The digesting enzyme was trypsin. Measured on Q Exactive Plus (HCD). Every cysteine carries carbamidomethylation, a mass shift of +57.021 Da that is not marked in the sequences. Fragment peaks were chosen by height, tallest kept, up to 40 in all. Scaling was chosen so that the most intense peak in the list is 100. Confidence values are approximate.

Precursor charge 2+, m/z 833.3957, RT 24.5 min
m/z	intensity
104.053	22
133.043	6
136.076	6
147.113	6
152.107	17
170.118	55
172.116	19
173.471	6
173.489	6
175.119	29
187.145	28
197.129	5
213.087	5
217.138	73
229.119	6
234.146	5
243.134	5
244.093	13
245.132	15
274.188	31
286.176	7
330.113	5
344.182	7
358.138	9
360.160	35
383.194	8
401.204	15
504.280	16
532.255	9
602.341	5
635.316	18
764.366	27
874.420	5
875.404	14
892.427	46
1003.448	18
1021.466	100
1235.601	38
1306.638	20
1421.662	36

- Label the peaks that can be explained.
  * 1021.466 = y_8+
* 217.138 = a_2+
* 892.427 = y_7+
* 1235.601 = y_9+
* 1421.662 = y_11+
* 360.160 = b_3+
* 274.188 = y_2+
* 175.119 = y_1+
* 764.366 = y_6+
* 104.053 = imm(M)
* 1306.638 = y_10+
* 635.316 = y_5+
* 1003.448 = y_8-H2O+
* 504.280 = y_4+
* 401.204 = int. DAK[+86.0368]
* 245.132 = b_2+
* 875.404 = y_7-NH3+
* 286.176 = int. AK[+86.0368]
* 344.182 = int. K[+86.0368]E
* 229.119 = int. LD
* 874.420 = y_7-H2O+

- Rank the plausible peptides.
  MLDAK[+86.0368]EQEMTEVR
Confidence: 0.90
Competing matches: -